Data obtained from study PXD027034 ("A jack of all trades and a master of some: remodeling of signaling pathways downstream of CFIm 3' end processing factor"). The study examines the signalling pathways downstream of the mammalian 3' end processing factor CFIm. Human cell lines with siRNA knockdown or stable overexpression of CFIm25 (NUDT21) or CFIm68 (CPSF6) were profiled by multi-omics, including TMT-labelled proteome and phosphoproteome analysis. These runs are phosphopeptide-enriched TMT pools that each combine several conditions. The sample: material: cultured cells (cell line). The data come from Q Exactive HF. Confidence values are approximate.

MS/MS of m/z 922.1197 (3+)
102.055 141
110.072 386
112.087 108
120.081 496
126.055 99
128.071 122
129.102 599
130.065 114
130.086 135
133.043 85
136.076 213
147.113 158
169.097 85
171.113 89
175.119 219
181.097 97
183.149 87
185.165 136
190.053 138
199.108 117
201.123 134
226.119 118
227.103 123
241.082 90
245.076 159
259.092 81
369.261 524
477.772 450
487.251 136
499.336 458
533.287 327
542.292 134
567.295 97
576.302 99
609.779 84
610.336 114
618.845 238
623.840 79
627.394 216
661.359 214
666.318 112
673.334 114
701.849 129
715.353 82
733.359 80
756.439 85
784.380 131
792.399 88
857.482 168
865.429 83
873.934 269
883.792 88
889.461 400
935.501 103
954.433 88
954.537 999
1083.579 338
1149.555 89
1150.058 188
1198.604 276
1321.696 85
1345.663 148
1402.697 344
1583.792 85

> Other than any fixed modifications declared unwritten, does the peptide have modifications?
Yes, specifically phosphorylation on S12.

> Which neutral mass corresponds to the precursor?
The neutral mass is 2763.337 Da, from (m/z − 1.00728) × 3.

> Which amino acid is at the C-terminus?
Lysine (K).

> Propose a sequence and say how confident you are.
VLRPPGGGSNFS[Phospho]LGFDEPTEQPVRK
Confidence: probable, 85%
Other candidates: VLRPPGGGS[Phospho]NFSLGFDEPTEQPVRK (outside chance, 15%)
The doubt is over which residue is modified.

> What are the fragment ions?
147.113 y1; 499.336 y4; 627.394 y5; 756.439 y6; 857.482 y7; 954.537 y8; 477.772 y8++; 1083.579 y9; 542.292 y9++; 1198.604 y10; 1345.663 y11; 673.334 y11++; 1402.697 y12; 701.849 y12++; 369.261 b3; 935.501 b10; 954.433 b18++; 129.102 y1-H2O; 130.086 y1-NH3; 1149.555 y22-H3PO4++; 576.302 b12-H3PO4++; 1321.696 b14-H3PO4; 661.359 b14-H3PO4++; 1583.792 b16-H3PO4; 792.399 b16-H3PO4++; 185.165 a2; 889.461 parent-H3PO4+++; 171.113 int LG; 181.097 int PT-H2O; 199.108 int PT; 226.119 int QP; 227.103 int EP; 245.076 int DE; 102.055 immonium E; 112.087 immonium R-NH3; 120.081 immonium F; 1150.058 y22-H3PO4++ isotope

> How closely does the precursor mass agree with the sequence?
The deviation from the calculated m/z of 922.1200 is -0.3 ppm.

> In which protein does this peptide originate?
Jupiter microtubule associated homolog 1 (JPT1, Q9UK76), residues 20 to 44.

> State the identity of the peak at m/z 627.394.
That's y5 at m/z 627.394, in other words the last 5 residues (QPVRK), charge 1+.

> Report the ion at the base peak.
m/z 954.537 is identified as y8, representing the last 8 residues (PTEQPVRK), charge 1+.